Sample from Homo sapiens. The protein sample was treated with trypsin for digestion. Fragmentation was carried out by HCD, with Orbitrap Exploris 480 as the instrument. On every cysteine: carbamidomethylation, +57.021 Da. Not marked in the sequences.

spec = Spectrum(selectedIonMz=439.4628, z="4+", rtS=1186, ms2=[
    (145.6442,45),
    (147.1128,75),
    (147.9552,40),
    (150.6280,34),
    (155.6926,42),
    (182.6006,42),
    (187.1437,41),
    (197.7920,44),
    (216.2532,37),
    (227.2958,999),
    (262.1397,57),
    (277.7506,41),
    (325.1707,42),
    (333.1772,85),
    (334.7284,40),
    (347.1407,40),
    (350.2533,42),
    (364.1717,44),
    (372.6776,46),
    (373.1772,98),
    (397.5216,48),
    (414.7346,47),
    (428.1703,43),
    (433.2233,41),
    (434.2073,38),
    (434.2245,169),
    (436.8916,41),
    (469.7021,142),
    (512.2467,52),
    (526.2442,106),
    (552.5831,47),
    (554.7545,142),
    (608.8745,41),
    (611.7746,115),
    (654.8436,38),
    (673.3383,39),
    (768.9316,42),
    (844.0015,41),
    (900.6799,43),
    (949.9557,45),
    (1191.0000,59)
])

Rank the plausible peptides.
{"DEERHVGDLGNVTADK": 0.99}

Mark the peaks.
y(1) (147.1128), y(2) (262.1397), y(3) (333.1772), y(4) (434.2245), b(8)++ (469.7021), b(9)++ (526.2442), b(10)++ (554.7545), b(11)++ (611.7746)